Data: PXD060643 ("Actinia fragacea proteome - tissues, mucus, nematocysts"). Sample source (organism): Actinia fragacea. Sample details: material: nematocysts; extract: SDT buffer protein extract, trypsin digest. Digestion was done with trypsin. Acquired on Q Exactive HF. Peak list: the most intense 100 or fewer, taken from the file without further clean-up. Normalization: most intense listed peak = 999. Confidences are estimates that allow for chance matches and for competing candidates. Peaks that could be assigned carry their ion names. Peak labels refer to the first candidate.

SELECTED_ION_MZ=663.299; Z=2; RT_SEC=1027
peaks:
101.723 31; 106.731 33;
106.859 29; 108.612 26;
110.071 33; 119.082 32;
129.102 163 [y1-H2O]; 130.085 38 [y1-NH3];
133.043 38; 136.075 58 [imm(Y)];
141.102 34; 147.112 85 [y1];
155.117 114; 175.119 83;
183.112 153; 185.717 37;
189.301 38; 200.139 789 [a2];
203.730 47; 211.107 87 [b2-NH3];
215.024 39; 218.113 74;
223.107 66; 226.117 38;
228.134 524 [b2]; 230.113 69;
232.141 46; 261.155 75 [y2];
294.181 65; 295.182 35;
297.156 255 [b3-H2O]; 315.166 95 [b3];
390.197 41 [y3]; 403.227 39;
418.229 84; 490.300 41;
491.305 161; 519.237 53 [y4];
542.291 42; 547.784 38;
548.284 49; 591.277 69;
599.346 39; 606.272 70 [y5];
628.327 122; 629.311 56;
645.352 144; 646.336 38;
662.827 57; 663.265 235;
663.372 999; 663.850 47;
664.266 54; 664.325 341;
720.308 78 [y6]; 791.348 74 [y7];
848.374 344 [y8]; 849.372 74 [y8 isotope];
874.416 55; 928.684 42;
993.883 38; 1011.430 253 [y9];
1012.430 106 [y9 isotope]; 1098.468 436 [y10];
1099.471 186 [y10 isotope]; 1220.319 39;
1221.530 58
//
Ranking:
* NLSYGANSEENK, 0.99
Cleavages seen: 10 of 11 | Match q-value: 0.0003 | Precursor neutral mass: 1324.583 Da | Stretches of unproven order: N1-L2